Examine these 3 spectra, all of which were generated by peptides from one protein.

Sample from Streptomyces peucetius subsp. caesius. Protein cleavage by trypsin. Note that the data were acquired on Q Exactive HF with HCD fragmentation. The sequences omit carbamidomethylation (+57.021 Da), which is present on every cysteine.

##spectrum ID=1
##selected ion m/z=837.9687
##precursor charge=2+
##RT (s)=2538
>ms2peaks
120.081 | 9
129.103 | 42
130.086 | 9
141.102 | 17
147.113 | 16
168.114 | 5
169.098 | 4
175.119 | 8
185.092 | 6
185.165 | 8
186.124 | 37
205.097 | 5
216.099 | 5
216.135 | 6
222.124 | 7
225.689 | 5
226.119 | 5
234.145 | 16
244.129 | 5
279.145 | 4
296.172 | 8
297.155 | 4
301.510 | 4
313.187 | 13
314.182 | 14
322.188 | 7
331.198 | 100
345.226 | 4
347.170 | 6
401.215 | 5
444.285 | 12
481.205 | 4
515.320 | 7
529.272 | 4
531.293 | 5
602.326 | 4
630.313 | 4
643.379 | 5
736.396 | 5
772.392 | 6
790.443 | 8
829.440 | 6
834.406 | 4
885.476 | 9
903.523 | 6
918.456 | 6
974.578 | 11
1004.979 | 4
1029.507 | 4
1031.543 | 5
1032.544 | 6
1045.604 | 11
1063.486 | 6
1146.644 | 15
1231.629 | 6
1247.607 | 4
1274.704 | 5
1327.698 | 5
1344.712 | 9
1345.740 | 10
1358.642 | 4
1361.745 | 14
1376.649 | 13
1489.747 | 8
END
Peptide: GKQSQTAALFQALPSK 99%
Fragment matches: 120.081 -> immonium F, 129.103 -> y1-H2O, 130.086 -> y1-NH3, 147.113 -> y1, 168.114 -> b2-H2O, 169.098 -> b2-NH3, 185.092 -> internal PS, 186.124 -> b2, 216.099 -> internal QS, 216.135 -> y2-H2O, 226.119 -> internal TAA-H2O, 234.145 -> y2, 244.129 -> internal TAA, 296.172 -> b3-H2O, 297.155 -> b3-NH3, 313.187 -> y3-H2O, 314.182 -> b3, 331.198 -> y3, 347.170 -> internal FQA, 401.215 -> b4, 444.285 -> y4, 515.320 -> y5, 529.272 -> b5, 602.326 -> a6, 630.313 -> b6, 643.379 -> y6, 736.396 -> y14-H2O++, 772.392 -> b8, 790.443 -> y7, 829.440 -> parent-NH3++, 885.476 -> b9, 903.523 -> y8, 974.578 -> y9, 1032.544 -> b10, 1045.604 -> y10, 1146.644 -> y11, 1231.629 -> b12, 1274.704 -> y12, 1327.698 -> b13-NH3, 1344.712 -> b13, 1361.745 -> y13

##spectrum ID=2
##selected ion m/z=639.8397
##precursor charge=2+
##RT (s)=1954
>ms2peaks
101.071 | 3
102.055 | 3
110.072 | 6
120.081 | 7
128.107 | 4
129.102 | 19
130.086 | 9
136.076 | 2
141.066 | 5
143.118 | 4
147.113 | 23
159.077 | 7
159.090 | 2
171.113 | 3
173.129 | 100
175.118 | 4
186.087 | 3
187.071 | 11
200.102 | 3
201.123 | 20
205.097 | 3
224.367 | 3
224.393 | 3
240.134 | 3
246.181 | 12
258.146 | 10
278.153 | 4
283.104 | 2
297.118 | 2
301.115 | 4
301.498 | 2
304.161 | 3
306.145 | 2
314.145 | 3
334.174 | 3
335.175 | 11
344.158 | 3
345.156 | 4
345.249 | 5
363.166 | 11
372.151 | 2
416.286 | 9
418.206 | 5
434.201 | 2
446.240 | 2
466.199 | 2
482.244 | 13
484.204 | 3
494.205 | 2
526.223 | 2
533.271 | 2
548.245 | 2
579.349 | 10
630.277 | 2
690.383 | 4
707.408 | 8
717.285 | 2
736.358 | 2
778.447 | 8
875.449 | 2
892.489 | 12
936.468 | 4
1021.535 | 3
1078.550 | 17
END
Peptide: SLGENAQYAVVK 99%
Fragment matches: 101.071 -> immonium Q, 102.055 -> immonium E, 129.102 -> y1-H2O, 130.086 -> y1-NH3, 136.076 -> immonium Y, 143.118 -> internal LG-CO, 147.113 -> y1, 159.077 -> internal GE-CO, 171.113 -> internal LG, 173.129 -> a2, 186.087 -> internal NA, 187.071 -> internal GE, 200.102 -> internal AQ, 201.123 -> b2, 240.134 -> b3-H2O, 246.181 -> y2, 258.146 -> b3, 283.104 -> internal GEN-H2O, 301.115 -> internal GEN, 314.145 -> internal NAQ, 334.174 -> internal YAV, 345.249 -> y3, 363.166 -> internal AQY, 372.151 -> internal GENA, 416.286 -> y4, 434.201 -> internal AQYA, 484.204 -> b5-NH3, 579.349 -> y5, 690.383 -> y6-NH3, 707.408 -> y6, 778.447 -> y7, 892.489 -> y8, 1021.535 -> y9, 1078.550 -> y10

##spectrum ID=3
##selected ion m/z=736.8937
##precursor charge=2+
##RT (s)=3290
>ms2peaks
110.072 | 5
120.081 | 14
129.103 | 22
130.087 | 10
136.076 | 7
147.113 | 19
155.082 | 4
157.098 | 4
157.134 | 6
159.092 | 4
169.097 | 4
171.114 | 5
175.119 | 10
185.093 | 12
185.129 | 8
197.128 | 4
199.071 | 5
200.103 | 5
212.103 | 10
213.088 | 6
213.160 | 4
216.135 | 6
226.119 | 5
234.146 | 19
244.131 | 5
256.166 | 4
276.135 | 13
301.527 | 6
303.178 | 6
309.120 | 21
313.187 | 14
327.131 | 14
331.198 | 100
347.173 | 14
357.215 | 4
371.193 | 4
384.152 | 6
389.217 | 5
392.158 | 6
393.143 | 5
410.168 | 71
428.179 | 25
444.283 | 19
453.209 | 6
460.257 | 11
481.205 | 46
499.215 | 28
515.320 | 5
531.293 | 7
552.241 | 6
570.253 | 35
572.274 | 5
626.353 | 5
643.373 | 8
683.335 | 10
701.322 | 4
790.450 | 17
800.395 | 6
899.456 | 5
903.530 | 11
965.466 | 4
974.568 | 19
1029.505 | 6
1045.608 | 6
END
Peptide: (pyro)-QSQTAALFQALPSK 99%
Fragment matches: 120.081 -> immonium F, 129.103 -> y1-H2O, 130.087 -> y1-NH3, 147.113 -> y1, 157.098 -> internal PS-CO, 157.134 -> internal AL-CO, 185.093 -> internal PS, 185.129 -> internal AL, 199.071 -> b2, 200.103 -> internal QA, 216.135 -> y2-H2O, 226.119 -> internal TAA-H2O, 234.146 -> y2, 244.131 -> internal TAA, 256.166 -> internal AAL, 276.135 -> internal FQ, 309.120 -> b3-H2O, 313.187 -> y3-H2O, 327.131 -> b3, 331.198 -> y3, 347.173 -> internal FQA, 357.215 -> internal TAAL, 389.217 -> internal LFQ, 410.168 -> b4-H2O, 428.179 -> b4, 444.283 -> y4, 460.257 -> internal ALFQ, 481.205 -> b5-H2O, 499.215 -> b5, 515.320 -> y5, 552.241 -> b6-H2O, 570.253 -> b6, 626.353 -> y6-NH3, 643.373 -> y6, 683.335 -> b7, 790.450 -> y7, 903.530 -> y8, 974.568 -> y9, 1029.505 -> b10, 1045.608 -> y10

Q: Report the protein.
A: Large ribosomal subunit protein uL10 (rplJ, A0ABY6I9W9).

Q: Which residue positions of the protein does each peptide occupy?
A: SLGENAQYAVVK (42-53), GKQSQTAALFQALPSK (142-157), QSQTAALFQALPSK (144-157).

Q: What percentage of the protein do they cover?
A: 28 of 176 residues; coverage 16%.